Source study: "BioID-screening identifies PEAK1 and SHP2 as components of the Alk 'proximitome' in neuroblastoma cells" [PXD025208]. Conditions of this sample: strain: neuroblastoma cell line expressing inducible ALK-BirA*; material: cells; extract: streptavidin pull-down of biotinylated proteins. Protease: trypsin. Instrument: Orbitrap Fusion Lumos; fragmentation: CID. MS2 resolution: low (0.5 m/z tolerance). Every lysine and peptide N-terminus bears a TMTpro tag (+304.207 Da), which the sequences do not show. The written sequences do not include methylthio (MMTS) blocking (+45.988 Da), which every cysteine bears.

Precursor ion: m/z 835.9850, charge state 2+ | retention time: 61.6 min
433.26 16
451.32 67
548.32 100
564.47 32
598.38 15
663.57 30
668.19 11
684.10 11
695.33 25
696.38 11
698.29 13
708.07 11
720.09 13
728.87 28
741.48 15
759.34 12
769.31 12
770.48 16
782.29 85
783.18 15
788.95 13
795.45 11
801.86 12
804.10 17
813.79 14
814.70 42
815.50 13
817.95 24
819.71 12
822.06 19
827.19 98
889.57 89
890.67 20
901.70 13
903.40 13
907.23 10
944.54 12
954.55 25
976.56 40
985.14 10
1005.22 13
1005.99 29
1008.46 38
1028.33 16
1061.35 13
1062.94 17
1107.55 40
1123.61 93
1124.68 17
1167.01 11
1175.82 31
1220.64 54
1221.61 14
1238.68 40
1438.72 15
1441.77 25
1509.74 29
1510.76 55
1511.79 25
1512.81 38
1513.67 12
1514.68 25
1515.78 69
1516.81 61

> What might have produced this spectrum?
QDFSPEVLK, probability 99%

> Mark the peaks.
433.26 → b1
451.32 → y1
548.32 → b2
564.47 → y2
663.57 → y3
695.33 → b3
696.38 → b3 13C
782.29 → b4
783.18 → b4 13C
827.19 → precursor-H2O++
889.57 → y5
890.67 → y5 13C
976.56 → y6
1008.46 → b6
1107.55 → b7
1123.61 → y7
1124.68 → y7 13C
1220.64 → b8
1238.68 → y8

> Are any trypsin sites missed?
None.

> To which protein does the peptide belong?
Rab3 GTPase-activating protein non-catalytic subunit (RAB3GAP2, Q9H2M9), residues 949 to 957.